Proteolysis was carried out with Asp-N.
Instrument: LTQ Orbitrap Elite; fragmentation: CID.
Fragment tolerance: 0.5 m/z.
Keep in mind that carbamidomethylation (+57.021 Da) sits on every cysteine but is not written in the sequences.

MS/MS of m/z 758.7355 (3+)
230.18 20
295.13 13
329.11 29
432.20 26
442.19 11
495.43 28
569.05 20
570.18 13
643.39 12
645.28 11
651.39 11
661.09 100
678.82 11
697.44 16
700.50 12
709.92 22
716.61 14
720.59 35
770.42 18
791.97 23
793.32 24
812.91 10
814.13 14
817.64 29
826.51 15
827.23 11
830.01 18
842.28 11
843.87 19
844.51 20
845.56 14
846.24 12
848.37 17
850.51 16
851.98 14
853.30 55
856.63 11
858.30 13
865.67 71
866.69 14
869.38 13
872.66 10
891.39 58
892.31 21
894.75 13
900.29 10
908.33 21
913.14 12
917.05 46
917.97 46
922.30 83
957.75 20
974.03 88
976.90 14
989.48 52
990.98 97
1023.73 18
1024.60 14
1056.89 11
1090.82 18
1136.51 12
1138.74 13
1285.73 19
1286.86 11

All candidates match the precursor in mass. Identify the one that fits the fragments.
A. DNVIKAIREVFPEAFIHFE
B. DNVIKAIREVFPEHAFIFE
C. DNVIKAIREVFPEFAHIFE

The peptide is DNVIKAIREVFPEAFIHFE (A). b and y ions matched: 22 for A, 18 for B and 20 for C.

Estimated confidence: 0.99
Explained peaks: 230.18 = b2; 295.13 = y2; 329.11 = b3; 432.20 = y3; 442.19 = b4; 495.43 = y8²⁺; 569.05 = y9²⁺ or y14³⁺; 643.39 = b11²⁺; 661.09 = b17³⁺; 720.59 = y18³⁺; 791.97 = b14²⁺; 817.64 = y13²⁺; 853.30 = y14²⁺; 856.63 = b15-H2O²⁺; 865.67 = b15²⁺; 913.14 = b16-H2O²⁺; 917.05 = y15²⁺; 922.30 = b16²⁺; 974.03 = y16²⁺; 989.48 = y8; 990.98 = b17²⁺; 1136.51 = y9; 1138.74 = b10; 1285.73 = b11; 1286.86 = b11 iso1